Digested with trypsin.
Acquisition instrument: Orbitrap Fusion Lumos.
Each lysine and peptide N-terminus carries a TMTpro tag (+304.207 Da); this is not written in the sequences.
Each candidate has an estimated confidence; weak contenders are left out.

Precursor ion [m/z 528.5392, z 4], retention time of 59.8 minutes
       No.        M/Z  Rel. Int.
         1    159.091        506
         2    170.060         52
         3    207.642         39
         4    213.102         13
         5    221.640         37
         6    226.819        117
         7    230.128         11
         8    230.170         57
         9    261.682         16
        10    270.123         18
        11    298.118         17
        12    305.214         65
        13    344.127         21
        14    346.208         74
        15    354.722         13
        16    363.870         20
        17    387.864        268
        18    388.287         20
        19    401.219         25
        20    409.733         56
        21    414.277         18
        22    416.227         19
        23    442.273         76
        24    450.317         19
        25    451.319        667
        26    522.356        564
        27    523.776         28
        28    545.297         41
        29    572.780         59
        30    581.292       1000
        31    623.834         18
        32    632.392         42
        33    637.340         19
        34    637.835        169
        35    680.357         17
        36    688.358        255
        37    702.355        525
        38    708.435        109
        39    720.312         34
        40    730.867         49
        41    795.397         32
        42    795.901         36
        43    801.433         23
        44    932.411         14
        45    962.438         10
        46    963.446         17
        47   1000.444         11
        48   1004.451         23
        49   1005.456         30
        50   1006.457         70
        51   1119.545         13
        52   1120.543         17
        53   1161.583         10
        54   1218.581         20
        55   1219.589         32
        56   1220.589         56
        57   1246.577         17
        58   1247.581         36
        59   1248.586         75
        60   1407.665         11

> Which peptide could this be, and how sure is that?
1. HYGRPMDIEWAK: 0.99

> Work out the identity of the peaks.
159.091 W immonium, 221.640 b(1)++, 261.682 y(2)++, 305.214 tag ion, 344.127 internal PMD, 346.208 y(3)-NH3++, 354.722 y(3)++, 387.864 b(7)+++, 401.219 b(4)-NH3++, 409.733 b(4)++, 414.277 a(1), 442.273 b(1), 451.319 y(1), 522.356 y(2), 523.776 b(6)++, 572.780 b(7)-NH3++, 581.292 b(7)++, 637.835 b(8)++, 702.355 b(9)++, 708.435 y(3), 795.397 b(10)++, 795.901 b(10)++ isotope, 801.433 b(4)-NH3, 1161.583 b(7)

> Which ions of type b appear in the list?
b1, b4, b6, b7, b8, b9 and b10.

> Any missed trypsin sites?
The peptide contains none.

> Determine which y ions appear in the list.
y1, y2 and y3.

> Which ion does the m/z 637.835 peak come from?
The ion b(8)++ gives the peak at m/z 637.835; it corresponds to the first 8 residues (HYGRPMDI), charge 2+.